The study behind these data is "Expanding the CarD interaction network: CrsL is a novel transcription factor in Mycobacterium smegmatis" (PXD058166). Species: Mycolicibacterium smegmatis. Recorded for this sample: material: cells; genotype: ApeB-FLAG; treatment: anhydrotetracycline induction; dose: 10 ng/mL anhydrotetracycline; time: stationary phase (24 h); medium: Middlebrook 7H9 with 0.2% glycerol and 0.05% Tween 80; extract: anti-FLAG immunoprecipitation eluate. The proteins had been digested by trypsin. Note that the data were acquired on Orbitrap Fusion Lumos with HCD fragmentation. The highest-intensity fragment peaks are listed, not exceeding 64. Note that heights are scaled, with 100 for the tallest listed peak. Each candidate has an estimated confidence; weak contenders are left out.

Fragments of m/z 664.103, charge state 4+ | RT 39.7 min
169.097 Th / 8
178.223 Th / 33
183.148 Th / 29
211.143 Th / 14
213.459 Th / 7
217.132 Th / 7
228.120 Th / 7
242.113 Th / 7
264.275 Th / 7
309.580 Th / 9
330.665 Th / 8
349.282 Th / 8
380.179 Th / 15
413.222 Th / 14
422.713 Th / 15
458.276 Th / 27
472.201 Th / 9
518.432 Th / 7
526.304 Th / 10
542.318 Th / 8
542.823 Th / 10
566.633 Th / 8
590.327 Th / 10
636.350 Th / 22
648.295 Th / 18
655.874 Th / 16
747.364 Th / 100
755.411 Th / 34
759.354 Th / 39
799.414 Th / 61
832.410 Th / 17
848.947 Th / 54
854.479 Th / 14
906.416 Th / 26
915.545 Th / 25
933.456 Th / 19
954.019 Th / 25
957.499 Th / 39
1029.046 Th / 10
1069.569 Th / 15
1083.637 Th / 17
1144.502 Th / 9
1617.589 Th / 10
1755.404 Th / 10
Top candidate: KFEDAGVPIVGDDIKSQVGATITHR
Est. probability: 0.90
Other possibilities: none
Modified residues: none; Formula: C116H189N33O38; Bond coverage: 11 of 24; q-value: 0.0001; Protein: Inositol-3-phosphate synthase (ino1, A0R7G6); Position in protein: 177-201; Species: Mycolicibacterium smegmatis; Observed mass: 2652.383 Da
Interpreted peaks: y3+ (413.222), y4+ (526.304), y7+ (755.411), y8+ (854.479), y10+ (1069.569), y12++ (655.874), y15++ (799.414), y16++ (848.947), y18++ (954.019), y18+++ (636.350), b6+ (648.295), b7+ (747.364), b8++ (422.713), b9+ (957.499), y11-H2O++ (590.327), internal PI-CO (183.148), internal PI (211.143)